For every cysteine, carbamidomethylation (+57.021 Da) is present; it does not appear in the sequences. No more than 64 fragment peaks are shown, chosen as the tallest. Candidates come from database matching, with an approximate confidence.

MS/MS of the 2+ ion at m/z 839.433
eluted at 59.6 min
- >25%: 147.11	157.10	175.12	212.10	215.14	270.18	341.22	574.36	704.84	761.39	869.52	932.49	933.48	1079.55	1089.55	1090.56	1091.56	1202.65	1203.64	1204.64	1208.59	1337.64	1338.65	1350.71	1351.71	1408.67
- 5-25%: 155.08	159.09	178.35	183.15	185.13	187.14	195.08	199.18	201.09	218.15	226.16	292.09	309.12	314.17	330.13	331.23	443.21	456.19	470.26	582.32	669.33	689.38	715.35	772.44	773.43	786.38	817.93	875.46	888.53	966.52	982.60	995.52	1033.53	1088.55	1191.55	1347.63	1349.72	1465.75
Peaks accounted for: y(1) = 147.11; b(1) = 157.10; imm W = 159.09; y(2) = 218.15; b(2) = 270.18; int(LAE) = 314.17; int(AEE) = 330.13; y(3) = 331.23; b(3) = 341.22; int(LAEE) = 443.21; b(4) = 470.26; y(5) = 574.36; y(11)^2+ = 669.33; y(6) = 689.38; y(12)^2+ = 704.84; y(13)^2+ = 761.39; y(7) = 875.46; y(8) = 932.49; y(9) = 1079.55; y(10) = 1208.59; y(11) = 1337.64; y(11) iso1 = 1338.65; b(11) = 1347.63; y(12) = 1408.67
Top candidate: [+43.0058]-ILAEEFGWDKDLAK
Confidence in the match: 0.85
Monoisotopic mass: 1676.8410 Da; Matched intensity: 42%

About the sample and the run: The biological source of the sample is Arabidopsis thaliana. Sample details: material: whole seedlings; time: 11 days old. Protease for the digest: trypsin. How were the spectra acquired? On Orbitrap Fusion Lumos, using HCD.